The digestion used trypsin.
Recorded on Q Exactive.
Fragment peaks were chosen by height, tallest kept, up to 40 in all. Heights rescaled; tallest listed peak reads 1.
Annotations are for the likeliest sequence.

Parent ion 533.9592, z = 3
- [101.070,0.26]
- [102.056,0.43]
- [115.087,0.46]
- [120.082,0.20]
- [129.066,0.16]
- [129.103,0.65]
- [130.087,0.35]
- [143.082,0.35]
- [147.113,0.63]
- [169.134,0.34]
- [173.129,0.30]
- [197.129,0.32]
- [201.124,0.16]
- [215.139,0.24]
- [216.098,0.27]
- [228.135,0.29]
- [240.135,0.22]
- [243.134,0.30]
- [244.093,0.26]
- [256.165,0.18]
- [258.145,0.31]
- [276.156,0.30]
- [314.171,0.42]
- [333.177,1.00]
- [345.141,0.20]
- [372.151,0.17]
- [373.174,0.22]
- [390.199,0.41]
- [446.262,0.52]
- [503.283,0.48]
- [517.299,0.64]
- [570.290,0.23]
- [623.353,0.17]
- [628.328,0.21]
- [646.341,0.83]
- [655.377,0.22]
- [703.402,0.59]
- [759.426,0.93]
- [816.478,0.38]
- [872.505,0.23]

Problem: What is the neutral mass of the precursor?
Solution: Subtract 1.00728 from the m/z and multiply the result by 3: 1598.856 Da.

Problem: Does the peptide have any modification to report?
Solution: No, there is none to report.

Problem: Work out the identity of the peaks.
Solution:
y1 +K	147.113
y2 +E	276.156
y3 +G	333.177
y4 +I	446.262
y5 +A	517.299
y6 +E	646.341
y7 +I	759.426
y8 +I	872.505
b2 +AA	143.082
b3 +L	256.165
y1-H2O	129.103
y1-NH3	130.087
y2-H2O	258.145
y6-H2O	628.328
a2	115.087
int. LT-H2O	197.129
int. LT	215.139
int. TN	216.098
int. IE	243.134
int. NE	244.093
int. IEA	314.171
int. TNE	345.141
int. NEQ	372.151
immonium Q	101.070
immonium E	102.056

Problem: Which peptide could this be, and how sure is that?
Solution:
#1 AALTNEQIIEAIGEK - very high, 99%
Apparently also in the isolation window: QKDTLPVLSIINEK (3+), giving y3 390.199, y4 503.283, y6 703.402, y7 816.478